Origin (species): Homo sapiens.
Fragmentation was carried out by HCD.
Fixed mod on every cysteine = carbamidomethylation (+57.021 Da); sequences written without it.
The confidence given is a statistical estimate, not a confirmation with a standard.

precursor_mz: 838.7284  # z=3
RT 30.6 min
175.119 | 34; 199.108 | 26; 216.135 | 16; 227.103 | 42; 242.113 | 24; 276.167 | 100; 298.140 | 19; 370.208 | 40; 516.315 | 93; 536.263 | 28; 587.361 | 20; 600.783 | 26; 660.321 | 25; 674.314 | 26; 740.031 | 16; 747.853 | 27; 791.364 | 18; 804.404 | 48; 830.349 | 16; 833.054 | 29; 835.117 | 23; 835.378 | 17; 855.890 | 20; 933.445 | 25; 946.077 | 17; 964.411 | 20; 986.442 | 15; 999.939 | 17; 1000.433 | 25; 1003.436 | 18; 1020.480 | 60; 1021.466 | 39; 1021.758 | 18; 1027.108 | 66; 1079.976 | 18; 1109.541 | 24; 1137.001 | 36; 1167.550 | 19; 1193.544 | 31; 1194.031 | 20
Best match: KINHCRFDEFFSEGCAPGSKK - high
Molecular formula: C109H164N32O33S2 | Calculated monoisotopic mass: 2513.1580 Da | Mass error: +2.1 ppm | Explained intensity: 54% | Cleavages seen: 11 of 20 | Source protein: Serotransferrin (TF, P02787) | Residues whose order the peaks leave open: H4-D8, G14-C15, P17-K21
Assigned peaks: 516.315 (y5), 1020.480 (y10), 804.404 (y8), 370.208 (PGSK internal), 1137.001 (y19++), 1193.544 (y20++), 833.054 (precursor-NH3+++), 536.263 (b8++), 747.853 (b11++), 600.783 (b9++), 674.314 (b10++), 933.445 (y9), 1000.433 (b16++ 13C), 242.113 (PGS internal), 855.890 (b13++), 964.411 (b15++), 1167.550 (y11), 791.364 (b12++), 1079.976 (y18++), 999.939 (b16++), 216.135 (SK internal)